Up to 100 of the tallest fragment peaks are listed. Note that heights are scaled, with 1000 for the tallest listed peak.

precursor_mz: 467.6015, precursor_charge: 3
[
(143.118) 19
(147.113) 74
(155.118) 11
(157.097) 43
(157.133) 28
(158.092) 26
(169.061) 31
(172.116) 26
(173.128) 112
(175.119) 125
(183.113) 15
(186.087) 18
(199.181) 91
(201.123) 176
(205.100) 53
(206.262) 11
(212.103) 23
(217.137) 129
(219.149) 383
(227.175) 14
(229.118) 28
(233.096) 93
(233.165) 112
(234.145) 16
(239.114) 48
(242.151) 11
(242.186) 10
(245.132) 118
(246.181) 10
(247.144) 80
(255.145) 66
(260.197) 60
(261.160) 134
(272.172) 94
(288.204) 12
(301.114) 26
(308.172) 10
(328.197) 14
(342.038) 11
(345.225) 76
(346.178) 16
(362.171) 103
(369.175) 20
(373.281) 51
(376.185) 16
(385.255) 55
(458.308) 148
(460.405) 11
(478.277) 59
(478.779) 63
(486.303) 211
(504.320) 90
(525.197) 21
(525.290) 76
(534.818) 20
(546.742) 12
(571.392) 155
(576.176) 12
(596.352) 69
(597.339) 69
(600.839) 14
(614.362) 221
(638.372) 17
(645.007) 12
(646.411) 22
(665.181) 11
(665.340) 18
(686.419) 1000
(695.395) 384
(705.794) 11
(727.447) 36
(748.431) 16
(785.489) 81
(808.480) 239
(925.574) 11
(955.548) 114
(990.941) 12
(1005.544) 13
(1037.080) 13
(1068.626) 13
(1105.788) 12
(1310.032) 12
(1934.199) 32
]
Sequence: GQDIFIIQTIPR
Confidence in the match: 99%
Mods: none; Elemental formula: C64H105N17O18; Theoretical neutral mass: 1399.7823 Da; Error: +0.2 ppm; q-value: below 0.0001; Species: Mus musculus; Observed mass: 1399.783 Da
Peak assignments: 158.092: a2 | 169.061: b2-NH3 | 175.119: y1 | 186.087: b2 | 255.145: y2-NH3 | 272.172: y2 | 301.114: b3 | 385.255: y3 | 486.303: y4 | 596.352: y5-H2O | 597.339: y5-NH3 | 614.362: y5 | 727.447: y6

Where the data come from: Sample source (organism): Mus musculus. Conditions of this sample: material: RNA pull-down eluate from differentiated neuronal cell lysate; extract: desthiobiotinylated RNA affinity purification. Cleaved with trypsin. The data come from Q Exactive HF. The software merged each recognised isotope cluster into one peak at charge 1.